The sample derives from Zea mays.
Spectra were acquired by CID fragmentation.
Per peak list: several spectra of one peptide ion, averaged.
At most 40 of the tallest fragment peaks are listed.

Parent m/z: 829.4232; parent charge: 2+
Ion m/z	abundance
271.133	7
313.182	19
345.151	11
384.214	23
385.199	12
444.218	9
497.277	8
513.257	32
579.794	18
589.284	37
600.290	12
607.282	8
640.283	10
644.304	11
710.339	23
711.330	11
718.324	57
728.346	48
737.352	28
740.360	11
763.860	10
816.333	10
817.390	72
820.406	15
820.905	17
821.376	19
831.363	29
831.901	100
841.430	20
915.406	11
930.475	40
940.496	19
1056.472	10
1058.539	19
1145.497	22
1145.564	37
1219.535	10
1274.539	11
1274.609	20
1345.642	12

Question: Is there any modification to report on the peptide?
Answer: No.

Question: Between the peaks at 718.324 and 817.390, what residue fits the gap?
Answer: The spacing comes out at 99.066. That corresponds to valine (V), residue mass 99.068.

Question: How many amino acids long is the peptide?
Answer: A total of 15 residues.

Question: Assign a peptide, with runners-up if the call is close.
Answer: LAQAESQIVEGDELR (firm)

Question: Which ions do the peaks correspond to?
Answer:
589.284	y5
718.324	y6
817.390	y7
930.475	y8
1058.539	y9
1145.564	y10
1274.609	y11
1345.642	y12
737.352	y13^2
313.182	b3
384.214	b4
513.257	b5
600.290	b6
728.346	b7
841.430	b8
940.496	b9
763.860	y14-18^2
710.339	b7-18
820.406	p-18^2
820.905	p-17^2
271.133	internal-AQA
711.330	b7-18 iso1